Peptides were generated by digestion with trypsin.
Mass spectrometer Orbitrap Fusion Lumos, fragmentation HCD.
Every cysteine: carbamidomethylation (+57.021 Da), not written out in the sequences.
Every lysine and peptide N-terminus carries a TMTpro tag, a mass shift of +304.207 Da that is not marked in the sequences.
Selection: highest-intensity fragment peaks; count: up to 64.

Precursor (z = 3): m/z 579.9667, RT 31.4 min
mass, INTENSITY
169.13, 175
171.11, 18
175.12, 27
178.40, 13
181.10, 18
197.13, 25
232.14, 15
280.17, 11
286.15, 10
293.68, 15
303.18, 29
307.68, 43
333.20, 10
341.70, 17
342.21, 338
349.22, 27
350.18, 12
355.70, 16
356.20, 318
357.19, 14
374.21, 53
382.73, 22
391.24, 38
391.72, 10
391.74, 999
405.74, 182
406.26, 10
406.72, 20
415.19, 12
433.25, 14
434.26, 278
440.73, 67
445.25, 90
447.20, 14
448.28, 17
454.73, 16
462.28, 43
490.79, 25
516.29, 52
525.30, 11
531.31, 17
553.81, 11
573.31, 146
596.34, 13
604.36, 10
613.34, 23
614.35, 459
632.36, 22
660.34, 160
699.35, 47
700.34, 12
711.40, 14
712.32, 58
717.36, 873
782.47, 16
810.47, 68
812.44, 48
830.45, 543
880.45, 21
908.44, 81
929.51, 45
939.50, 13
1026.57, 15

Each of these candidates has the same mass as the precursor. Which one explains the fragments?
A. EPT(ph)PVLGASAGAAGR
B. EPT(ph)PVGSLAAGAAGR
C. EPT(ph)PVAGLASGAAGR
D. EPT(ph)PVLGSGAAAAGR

Answer D: EPT(ph)PVLGSGAAAAGR.

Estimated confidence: near certain, 99%
Peak assignments:
175.12 y1
232.14 y2
303.18 y3
374.21 y4
445.25 y5
516.29 y6
573.31 y7
660.34 y8
717.36 y9
830.45 y10
929.51 y11
1026.57 y12
434.26 b1
531.31 b2
712.32 b3
908.44 b5
286.15 y3-NH3
356.20 y4-H2O
357.19 y4-NH3
699.35 y9-H2O
700.34 y9-NH3
350.18 y9-H2O²⁺
812.44 y10-H2O
406.72 y10-H2O²⁺
614.35 b3-H3PO4
711.40 b4-H3PO4
810.47 b5-H3PO4
406.26 a1
880.45 a5
169.13 internal-PV-CO
171.11 internal-LG
197.13 internal-PV